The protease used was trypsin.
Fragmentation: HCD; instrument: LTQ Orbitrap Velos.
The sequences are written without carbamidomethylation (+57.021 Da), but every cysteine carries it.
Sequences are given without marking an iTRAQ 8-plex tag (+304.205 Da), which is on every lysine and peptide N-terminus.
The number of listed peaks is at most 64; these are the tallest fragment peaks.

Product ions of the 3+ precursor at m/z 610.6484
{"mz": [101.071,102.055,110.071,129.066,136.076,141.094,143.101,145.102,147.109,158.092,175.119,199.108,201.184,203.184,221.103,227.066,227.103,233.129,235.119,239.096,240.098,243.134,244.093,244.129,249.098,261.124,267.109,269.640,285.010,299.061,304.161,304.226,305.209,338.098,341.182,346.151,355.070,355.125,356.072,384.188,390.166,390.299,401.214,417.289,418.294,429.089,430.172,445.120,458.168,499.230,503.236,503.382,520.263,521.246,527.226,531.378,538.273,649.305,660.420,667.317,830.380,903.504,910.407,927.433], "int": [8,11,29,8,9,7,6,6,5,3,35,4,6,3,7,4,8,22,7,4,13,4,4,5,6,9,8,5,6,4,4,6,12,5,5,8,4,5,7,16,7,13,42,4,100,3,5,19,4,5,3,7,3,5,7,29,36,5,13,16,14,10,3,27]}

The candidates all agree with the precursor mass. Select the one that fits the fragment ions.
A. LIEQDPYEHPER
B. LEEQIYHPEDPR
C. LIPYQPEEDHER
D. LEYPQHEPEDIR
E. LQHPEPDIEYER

A, which is LIEQDPYEHPER.

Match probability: 99%
Peak identities: b1 (418.29), y3 (401.21), y4 (538.27), y1 (175.12), imm. H (110.07), b2 (531.38), y7 (927.43), y5 (667.32), y3-NH3 (384.19), y6 (830.38), a1 (390.30), b3 (660.42), whole tag (305.21), imm. E (102.06), b5 (903.50), y4-NH3++ (261.12), imm. Y (136.08), imm. Q (101.07), int PE (227.10), int EH (267.11), int PYE (390.17), a2 (503.38), int HP (235.12), int PYEH (527.23), int EH-H2O (249.10), int YEH (430.17), y5-H2O (649.31), y4++ (269.64), y4-NH3 (521.25), int PE-CO (199.11), y2 (304.16), int IE (243.13), int QD (244.09), y4-H2O (520.26), y1-NH3 (158.09), y7-NH3 (910.41)